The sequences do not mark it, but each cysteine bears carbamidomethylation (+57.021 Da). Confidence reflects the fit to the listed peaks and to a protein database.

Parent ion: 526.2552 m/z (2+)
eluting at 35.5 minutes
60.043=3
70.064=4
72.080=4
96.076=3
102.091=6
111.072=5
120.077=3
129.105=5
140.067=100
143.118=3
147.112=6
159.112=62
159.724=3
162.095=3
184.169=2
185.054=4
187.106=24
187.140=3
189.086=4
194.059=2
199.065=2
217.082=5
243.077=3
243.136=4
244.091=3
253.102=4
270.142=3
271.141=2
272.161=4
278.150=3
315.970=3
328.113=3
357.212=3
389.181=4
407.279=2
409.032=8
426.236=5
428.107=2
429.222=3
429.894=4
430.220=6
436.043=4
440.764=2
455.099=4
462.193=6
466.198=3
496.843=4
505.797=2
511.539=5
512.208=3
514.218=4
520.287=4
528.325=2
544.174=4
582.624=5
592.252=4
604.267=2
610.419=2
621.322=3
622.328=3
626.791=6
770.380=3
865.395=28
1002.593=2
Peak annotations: a1 = 60.043; immonium V = 72.080; y1 = 147.112; a2 = 159.112; b2 = 187.106; y2 = 278.150; y3-H2O = 389.181; b5-H2O = 514.218; y4 = 520.287; y5 = 621.322; y7 = 865.395
Candidates, best first:
1. SVDETLEMK (confidence 0.99)
Calculated mass: 1050.4903 Da | Error: +5.2 ppm | Bonds covered: 5 of 8 | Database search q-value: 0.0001 | Residues the ladder does not order: S1-V2, D3-E4, L6-E7

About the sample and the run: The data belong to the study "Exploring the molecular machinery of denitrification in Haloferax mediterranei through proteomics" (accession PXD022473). The sample was sourced from Haloferax mediterranei ATCC 33500. Experimental condition: strain: R-4 (ATCC 33500); material: membrane fraction (detergent micelles); genotype: wild type; treatment: anaerobic with 50 mM nitrate (denitrifying); time: 6 days anaerobic incubation; medium: 20% salt water with 0.5% yeast extract; extract: Triton X-100 solubilised membrane proteins; method: reversed-phase peptide LC, positive ESI QTOF, Auto MS/MS. Protease: trypsin. MS/MS fragmentation: CID.